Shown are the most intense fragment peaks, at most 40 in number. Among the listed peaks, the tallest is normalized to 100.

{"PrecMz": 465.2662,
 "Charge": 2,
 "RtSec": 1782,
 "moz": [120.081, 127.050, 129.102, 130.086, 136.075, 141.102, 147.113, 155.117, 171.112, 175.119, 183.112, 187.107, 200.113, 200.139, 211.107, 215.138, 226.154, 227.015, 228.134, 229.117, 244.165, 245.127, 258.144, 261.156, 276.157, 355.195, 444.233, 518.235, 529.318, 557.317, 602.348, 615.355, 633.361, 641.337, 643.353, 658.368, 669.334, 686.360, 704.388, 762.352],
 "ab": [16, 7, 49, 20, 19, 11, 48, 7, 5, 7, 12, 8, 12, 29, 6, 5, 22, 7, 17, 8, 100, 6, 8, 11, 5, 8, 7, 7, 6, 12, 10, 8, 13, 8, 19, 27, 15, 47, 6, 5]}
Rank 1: [+43.0058]-RPFLEPK (fairly confident)
Theoretical neutral mass: 928.5131 Da | Precursor mass error: +5.2 ppm | Intensity explained: 64% | Bond coverage: 6 of 6 | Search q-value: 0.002 | Source protein: General transcription factor II-I (GTF2I, P78347) | Protein's organism: Homo sapiens | Observed mass: 928.518 Da | Stretches of unproven order: none
Matched peaks: 120.08: immonium F | 129.10: y1-H2O+ | 130.09: y1-NH3+ | 147.11: y1+ | 200.11: b1+ | 226.15: y2-H2O+ | 244.17: y2+ | 245.13: int(PF) | 355.20: y3-H2O+ | 444.23: b3+ | 557.32: b4+ | 615.36: y5-H2O+ | 633.36: y5+ | 658.37: a5+ | 669.33: b5-NH3+ | 686.36: b5+

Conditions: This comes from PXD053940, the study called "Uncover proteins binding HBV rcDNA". Sampled organism(s): Homo sapiens. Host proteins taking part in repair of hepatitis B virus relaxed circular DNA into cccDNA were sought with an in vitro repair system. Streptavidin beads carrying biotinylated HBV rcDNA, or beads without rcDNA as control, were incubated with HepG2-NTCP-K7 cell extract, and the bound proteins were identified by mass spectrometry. The sample: strain: HepG2-NTCP-K7; material: cell extract; time: 5 min; extract: streptavidin bead pull-down, urea elution. Digested with trypsin. Data were collected with HCD fragmentation on Orbitrap Exploris 480.